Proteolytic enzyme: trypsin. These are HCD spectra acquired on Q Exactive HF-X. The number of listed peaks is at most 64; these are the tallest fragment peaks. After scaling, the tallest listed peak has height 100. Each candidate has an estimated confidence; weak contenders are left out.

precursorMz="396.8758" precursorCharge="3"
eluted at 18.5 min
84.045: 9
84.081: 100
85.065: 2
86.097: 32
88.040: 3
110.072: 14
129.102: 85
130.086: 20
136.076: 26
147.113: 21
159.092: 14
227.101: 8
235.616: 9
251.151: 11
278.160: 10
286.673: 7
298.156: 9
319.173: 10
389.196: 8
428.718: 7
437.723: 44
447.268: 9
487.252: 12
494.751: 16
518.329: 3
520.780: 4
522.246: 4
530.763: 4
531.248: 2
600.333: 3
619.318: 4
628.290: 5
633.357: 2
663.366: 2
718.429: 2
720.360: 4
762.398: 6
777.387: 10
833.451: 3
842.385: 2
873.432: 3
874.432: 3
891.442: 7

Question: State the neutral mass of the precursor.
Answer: 1187.606 Da, the result of (m/z minus 1.00728) times 3.

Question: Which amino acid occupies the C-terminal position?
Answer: Arginine, R.

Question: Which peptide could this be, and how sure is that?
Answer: KWPGTGDKGSR
Confidence: 99%

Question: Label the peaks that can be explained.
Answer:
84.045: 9 [unassigned]
84.081: 100 [imm. K-NH3]
85.065: 2 [unassigned]
86.097: 32 [unassigned]
88.040: 3 [imm. D]
110.072: 14 [unassigned]
129.102: 85 [unassigned]
130.086: 20 [unassigned]
136.076: 26 [unassigned]
147.113: 21 [unassigned]
159.092: 14 [imm. W]
227.101: 8 [unassigned]
235.616: 9 [unassigned]
251.151: 11 [unassigned]
278.160: 10 [unassigned]
286.673: 7 [unassigned]
298.156: 9 [b2-NH3]
319.173: 10 [y3]
389.196: 8 [y8²⁺]
428.718: 7 [y9-H2O²⁺]
437.723: 44 [y9²⁺]
447.268: 9 [y4]
487.252: 12 [unassigned]
494.751: 16 [unassigned]
518.329: 3 [unassigned]
520.780: 4 [unassigned]
522.246: 4 [y10-NH3²⁺]
530.763: 4 [y10²⁺]
531.248: 2 [unassigned]
600.333: 3 [unassigned]
619.318: 4 [y6]
628.290: 5 [unassigned]
633.357: 2 [unassigned]
663.366: 2 [unassigned]
718.429: 2 [unassigned]
720.360: 4 [y7]
762.398: 6 [unassigned]
777.387: 10 [y8]
833.451: 3 [unassigned]
842.385: 2 [unassigned]
873.432: 3 [unassigned]
874.432: 3 [y9]
891.442: 7 [unassigned]

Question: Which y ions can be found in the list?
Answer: y3, y4, y6, y7, y8, y9 and y10.

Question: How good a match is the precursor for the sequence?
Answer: The computed m/z is 396.8755; the error is therefore +0.7 ppm.

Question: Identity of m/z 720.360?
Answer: m/z 720.360 is due to y7, that is, the last 7 residues (TGDKGSR), charge 1+.